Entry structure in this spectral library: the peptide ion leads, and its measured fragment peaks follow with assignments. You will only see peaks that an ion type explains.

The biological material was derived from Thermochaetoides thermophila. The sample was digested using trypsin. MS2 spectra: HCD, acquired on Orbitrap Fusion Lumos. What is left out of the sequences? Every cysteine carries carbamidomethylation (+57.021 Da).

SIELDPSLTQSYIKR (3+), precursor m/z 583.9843
185.092(52) (internal-PS), 197.129(46) (internal-LT-H2O), 201.124(245) (b2), 213.087(12) (internal-DP)
215.139(88) (internal-LT), 225.124(65) (internal-IE-H2O), 229.119(12) (internal-LD), 243.134(35) (internal-IE)
280.166(33) (internal-PSL-H2O), 282.109(33) (internal-DPS-H2O), 298.177(22) (internal-PSL), 300.120(29) (internal-DPS)
303.215(32) (y2), 312.156(15) (b3-H2O), 330.167(98) (b3), 340.151(62) (internal-ELD-H2O)
358.162(29) (internal-ELD), 399.225(16) (internal-PSLT), 413.204(10) (internal-LDPS), 416.299(29) (y3)
448.254(27) (y7²⁺), 504.796(44) (y8²⁺), 527.279(53) (internal-PSLTQ), 539.307(20) (y9-H2O²⁺)
548.313(66) (y9²⁺), 579.363(33) (y4), 587.834(82) (y10-H2O²⁺), 596.840(999) (y10²⁺)
637.321(15) (b6-H2O), 645.347(24) (y11-H2O²⁺), 654.352(208) (y11²⁺), 666.394(117) (y5)
710.894(95) (y12²⁺), 766.410(116) (y13-H2O²⁺), 775.416(221) (y13²⁺), 794.453(145) (y6)
877.490(10) (y7-H2O), 878.477(18) (y7-NH3), 895.501(338) (y7), 956.496(13) (b9)
1008.584(113) (y8), 1095.616(125) (y9), 1175.648(11) (y10-NH3), 1192.669(225) (y10)
1307.695(59) (y11)
ID confidence: almost certain, 99%

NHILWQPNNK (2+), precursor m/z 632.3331
212.103(70) (internal-PN), 224.113(89) (a2), 235.082(423) (b2-NH3), 244.129(81) (y2-NH3)
252.109(999) (b2), 261.155(109) (y2), 347.181(85) (b3-H2O), 348.166(171) (b3-NH3)
365.193(611) (b3), 455.223(195) (y4-NH3), 461.251(80) (b4-NH3), 472.251(756) (y4)
478.276(256) (b4), 575.311(141) (y9²⁺), 623.821(118) (prec-NH3²⁺), 664.355(107) (b5)
786.389(316) (y6), 792.412(214) (b6), 899.475(537) (y7), 1012.556(365) (y8)
ID confidence: almost certain, 99%

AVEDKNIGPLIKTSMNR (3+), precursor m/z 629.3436
189.087(116) (internal-TS), 199.180(63) (internal-LI-CO), 227.176(59) (internal-LI), 244.128(73) (internal-DK)
368.693(94) (y6²⁺), 425.237(72) (y7²⁺), 454.225(79) (b9-NH3²⁺), 507.237(204) (y4)
529.630(63) (y14³⁺), 530.302(207) (y9²⁺), 558.814(313) (y10²⁺), 605.665(157) (y16³⁺)
605.999(290) (y16³⁺ 13C), 608.284(999) (y5), 615.359(121) (y11²⁺), 623.674(163) (prec-NH3³⁺)
639.310(63) (b6-H2O), 657.326(128) (b6), 672.377(288) (y12²⁺), 736.379(626) (y6)
793.940(384) (y14²⁺), 794.442(408) (y14²⁺ 13C), 827.433(239) (b8), 849.459(521) (y7)
858.462(675) (y15²⁺), 858.964(824) (y15²⁺ 13C), 962.542(150) (y8), 1020.538(77) (b10-NH3)
1037.555(133) (b10), 1059.594(123) (y9), 1116.621(347) (y10), 1133.629(114) (b11-NH3)
1150.656(72) (b11)
ID confidence: almost certain, 99%

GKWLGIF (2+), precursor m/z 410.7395
186.123(597) (b2), 357.192(999) (internal-WLG), 372.204(439) (b3), 485.287(393) (b4)
542.308(894) (b5), 627.400(497) (a6), 655.396(552) (b6)
ID confidence: almost certain, 99%

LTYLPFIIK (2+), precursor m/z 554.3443
187.144(478) (a2), 197.128(74) (b2-H2O), 211.144(12) (internal-LP), 215.139(307) (b2)
217.133(45) (internal-PF-CO), 237.123(110) (internal-TY-CO), 242.186(11) (y2-H2O), 245.128(167) (internal-PF)
247.108(18) (internal-TY-H2O), 249.160(140) (internal-YL-CO), 260.197(75) (y2), 265.118(83) (internal-TY)
277.155(63) (internal-YL), 309.204(35) (y5²⁺), 358.213(353) (internal-LPF), 360.192(224) (b3-H2O)
373.281(72) (y3), 374.207(19) (internal-YLP), 378.202(65) (b3), 463.291(15) (a4)
471.296(150) (internal-LPFI), 491.286(15) (b4), 520.349(28) (y4), 521.276(80) (internal-YLPF)
545.339(18) (prec-H2O²⁺), 617.401(999) (y5), 707.413(11) (a6), 717.396(24) (b6-H2O)
730.485(370) (y6), 735.406(35) (b6), 830.480(12) (b7-H2O), 848.489(12) (b7)
893.548(862) (y7), 976.586(18) (y8-H2O), 994.595(331) (y8)
ID confidence: almost certain, 99%

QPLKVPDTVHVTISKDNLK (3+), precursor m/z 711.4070
197.128(240) (internal-VP), 200.139(129) (internal-NL-CO), 208.107(257) (b2-H2O), 209.140(94) (internal-VH-CO)
226.118(109) (b2), 228.134(214) (internal-NL), 237.134(184) (internal-VH), 242.186(259) (y2-H2O)
374.239(140) (y3), 549.309(263) (b10-H2O²⁺), 549.345(162) (b5-NH3), 549.805(377) (b10-NH3²⁺)
550.259(82) (internal-PDTVH), 577.831(201) (y10²⁺), 598.842(211) (b11-H2O²⁺), 649.862(100) (b12-NH3²⁺)
704.393(221) (y6), 705.401(385) (prec-H2O³⁺), 705.736(999) (prec-NH3³⁺), 783.928(444) (y14²⁺)
817.471(114) (y7), 833.461(213) (y15²⁺), 862.474(170) (b8-NH3), 918.524(726) (y8)
960.550(212) (b9-H2O), 961.543(282) (b9-NH3), 1017.591(400) (y9), 1154.655(167) (y10)
ID confidence: almost certain, 99%